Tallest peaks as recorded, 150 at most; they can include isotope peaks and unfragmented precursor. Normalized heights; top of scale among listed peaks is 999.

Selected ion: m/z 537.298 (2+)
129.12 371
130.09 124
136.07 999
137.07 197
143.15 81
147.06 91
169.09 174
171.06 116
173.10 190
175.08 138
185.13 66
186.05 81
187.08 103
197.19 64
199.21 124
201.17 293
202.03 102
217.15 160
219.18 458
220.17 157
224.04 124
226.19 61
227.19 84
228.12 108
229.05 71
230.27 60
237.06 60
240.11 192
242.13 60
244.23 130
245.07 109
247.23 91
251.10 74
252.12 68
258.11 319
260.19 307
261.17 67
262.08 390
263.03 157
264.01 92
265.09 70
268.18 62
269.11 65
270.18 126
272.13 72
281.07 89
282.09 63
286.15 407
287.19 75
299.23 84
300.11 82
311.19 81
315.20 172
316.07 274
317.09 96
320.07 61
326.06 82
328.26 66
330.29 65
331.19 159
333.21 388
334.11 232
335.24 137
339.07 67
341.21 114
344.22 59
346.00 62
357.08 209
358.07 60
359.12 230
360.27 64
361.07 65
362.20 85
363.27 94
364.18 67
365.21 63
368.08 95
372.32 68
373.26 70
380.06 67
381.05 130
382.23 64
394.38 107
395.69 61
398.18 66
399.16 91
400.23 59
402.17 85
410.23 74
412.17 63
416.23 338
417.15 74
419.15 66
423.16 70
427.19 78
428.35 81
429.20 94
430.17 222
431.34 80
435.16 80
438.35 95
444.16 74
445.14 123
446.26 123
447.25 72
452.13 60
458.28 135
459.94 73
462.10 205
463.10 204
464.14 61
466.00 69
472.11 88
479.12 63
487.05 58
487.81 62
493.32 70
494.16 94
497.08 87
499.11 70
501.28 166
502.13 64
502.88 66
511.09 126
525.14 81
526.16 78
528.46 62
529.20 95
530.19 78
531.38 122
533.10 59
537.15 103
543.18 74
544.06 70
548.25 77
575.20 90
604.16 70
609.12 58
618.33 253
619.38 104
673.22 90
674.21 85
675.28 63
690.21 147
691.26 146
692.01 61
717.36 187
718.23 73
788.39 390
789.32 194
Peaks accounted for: 147.06 (y1 +K); 260.19 (y2 +I); 416.23 (y4 +GV); 618.33 (y6 +SD); 717.36 (y7 +V); 788.39 (y8 +A); 187.08 (b2 +(+42.01)-SG); 286.15 (b3 +V); 357.08 (b4 +A); 543.18 (b6 +VS); 129.12 (y1-H2O); 242.13 (y2-H2O); 341.21 (y3-H2O); 398.18 (y4-H2O); 169.09 (b2-H2O); 268.18 (b3-H2O); 339.07 (b4-H2O); 258.11 (a3); 359.12 (y3 or y7++); 358.07 (b4 M+1); 417.15 (y4 M+1); 619.38 (y6 M+1); 718.23 (y7 M+1); 789.32 (y8 M+1)
Proposed peptide: (+42.01)-SGVAVSDGVIK (confidence 99%)
Chemical formula: C46H80N12O17
Matched intensity: 23%
Bonds covered: 8 of 10
Protein's organism: Rattus norvegicus
Observed mass: 1072.581 Da
Stretches of unproven order: S1-G2, G8-V9

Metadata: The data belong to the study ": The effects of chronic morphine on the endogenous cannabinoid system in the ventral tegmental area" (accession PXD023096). This one is from Rattus norvegicus. Sample conditions: strain: Sprague Dawley; material: ventral tegmental area tissue; extract: RIPA lysate, SDS-PAGE in-gel trypsin digest. Note that the instrument was Orbitrap Fusion Lumos. Fragment masses are of low resolution, good to about 0.5 m/z.